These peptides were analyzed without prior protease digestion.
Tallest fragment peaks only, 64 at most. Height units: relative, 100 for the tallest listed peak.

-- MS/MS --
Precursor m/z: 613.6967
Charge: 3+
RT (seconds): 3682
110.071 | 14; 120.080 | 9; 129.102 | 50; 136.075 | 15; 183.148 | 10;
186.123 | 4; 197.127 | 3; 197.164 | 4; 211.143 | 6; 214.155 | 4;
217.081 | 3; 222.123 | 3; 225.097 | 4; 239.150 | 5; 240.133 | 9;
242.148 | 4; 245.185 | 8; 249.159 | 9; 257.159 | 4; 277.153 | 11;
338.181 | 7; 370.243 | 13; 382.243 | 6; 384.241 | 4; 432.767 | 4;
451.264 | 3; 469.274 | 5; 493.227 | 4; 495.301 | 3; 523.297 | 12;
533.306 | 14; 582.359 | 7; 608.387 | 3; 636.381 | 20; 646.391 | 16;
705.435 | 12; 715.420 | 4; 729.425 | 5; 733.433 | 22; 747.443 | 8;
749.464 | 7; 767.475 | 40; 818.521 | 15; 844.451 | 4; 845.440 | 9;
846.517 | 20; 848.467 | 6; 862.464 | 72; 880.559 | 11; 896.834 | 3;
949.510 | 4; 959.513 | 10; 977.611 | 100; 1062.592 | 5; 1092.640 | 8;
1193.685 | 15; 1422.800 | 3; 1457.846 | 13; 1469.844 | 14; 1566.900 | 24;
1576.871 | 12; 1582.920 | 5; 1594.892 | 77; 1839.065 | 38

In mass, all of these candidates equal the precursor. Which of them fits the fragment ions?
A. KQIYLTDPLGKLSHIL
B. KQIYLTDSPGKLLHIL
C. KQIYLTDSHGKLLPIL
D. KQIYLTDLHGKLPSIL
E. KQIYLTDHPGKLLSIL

It's A: KQIYLTDPLGKLSHIL.

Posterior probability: 99%
Assigned peaks: 110.07 is imm. H | 120.08 is b2-H2O²⁺ | 136.08 is imm. Y | 183.15 is internal PL-CO | 186.12 is internal GK | 211.14 is internal PL | 214.16 is internal QI-CO | 217.08 is internal TD | 225.10 is internal SH | 239.15 is b2-H2O | 240.13 is b2-NH3 | 242.15 is internal QI | 245.19 is y2 | 249.16 is internal IY-CO | 257.16 is b2 | 277.15 is internal IY | 338.18 is internal LSH | 370.24 is b3 | 382.24 is y3 | 384.24 is y7²⁺ | 451.26 is y4-H2O | 469.27 is y4 | 493.23 is internal YLTD | 533.31 is b4 | 582.36 is y5 | 646.39 is b5 | 729.43 is b13²⁺ | 747.44 is b6 | 749.46 is y7-H2O | 767.48 is y7 | 844.45 is b7-H2O | 845.44 is b7-NH3 | 862.46 is b7 | 880.56 is y8 | 959.51 is b8 | 977.61 is y9 | 1092.64 is y10 | 1193.69 is y11 | 1457.85 is b13 | 1469.84 is y13 | 1566.90 is a14 | 1576.87 is b14-H2O | 1582.92 is y14 | 1594.89 is b14 | 1839.07 is prec